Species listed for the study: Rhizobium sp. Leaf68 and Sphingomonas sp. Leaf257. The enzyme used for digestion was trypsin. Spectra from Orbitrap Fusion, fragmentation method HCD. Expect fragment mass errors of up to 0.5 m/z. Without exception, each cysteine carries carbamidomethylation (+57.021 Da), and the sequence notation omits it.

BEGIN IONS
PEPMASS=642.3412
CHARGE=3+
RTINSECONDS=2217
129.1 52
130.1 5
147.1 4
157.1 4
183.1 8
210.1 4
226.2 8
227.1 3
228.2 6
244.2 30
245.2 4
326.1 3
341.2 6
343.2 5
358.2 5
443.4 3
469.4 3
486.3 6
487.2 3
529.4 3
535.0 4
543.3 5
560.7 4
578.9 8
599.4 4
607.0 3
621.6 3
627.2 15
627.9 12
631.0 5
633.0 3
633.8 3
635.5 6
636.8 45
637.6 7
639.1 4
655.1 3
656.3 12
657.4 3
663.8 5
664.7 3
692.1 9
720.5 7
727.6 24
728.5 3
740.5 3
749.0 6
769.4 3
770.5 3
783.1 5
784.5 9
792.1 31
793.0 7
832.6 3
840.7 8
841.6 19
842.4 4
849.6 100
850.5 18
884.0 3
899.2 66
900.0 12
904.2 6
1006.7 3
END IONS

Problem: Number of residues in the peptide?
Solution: The peptide has 19 residues.

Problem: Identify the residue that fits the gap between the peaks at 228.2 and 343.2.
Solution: The separation is 115.0, consistent with aspartate (D) at residue mass 115.0.

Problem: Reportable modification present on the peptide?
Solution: No.

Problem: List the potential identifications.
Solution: KVDEAEGRAEALGLGANPK - 0.99

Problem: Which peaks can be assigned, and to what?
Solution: 129.1 is y(1)-H2O; 147.1 is y(1); 210.1 is b(2)-H2O; 226.2 is y(2)-H2O; 228.2 is b(2); 244.2 is y(2); 341.2 is y(3)-NH3; 343.2 is b(3); 358.2 is y(3); 486.3 is y(5); 487.2 is y(5) M+1; 578.9 is b(11)^2; 599.4 is y(6); 627.2 is y(13)^2; 635.5 is b(12)^2; 636.8 is prec-H2O^3; 656.3 is y(7); 657.4 is y(7) M+1; 692.1 is y(14)^2; 720.5 is b(14)^2; 727.6 is y(15)^2; 749.0 is b(15)^2; 769.4 is y(8); 784.5 is b(16)^2; 792.1 is y(16)^2; 841.6 is b(17)^2; 849.6 is y(17)^2; 899.2 is y(18)^2

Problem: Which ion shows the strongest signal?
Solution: m/z 849.6: y(17)^2, the last 17 residues (DEAEGRAEALGLGANPK), charge 2+.

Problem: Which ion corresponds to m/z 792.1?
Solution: What appears at m/z 792.1 is y(16)^2, namely the last 16 residues (EAEGRAEALGLGANPK), charge 2+.

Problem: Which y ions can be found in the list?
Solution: y1, y2, y3, y5, y6, y7, y8, y13, y14, y15, y16, y17 and y18.

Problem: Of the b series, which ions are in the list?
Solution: b2, b3, b11, b12, b14, b15, b16 and b17.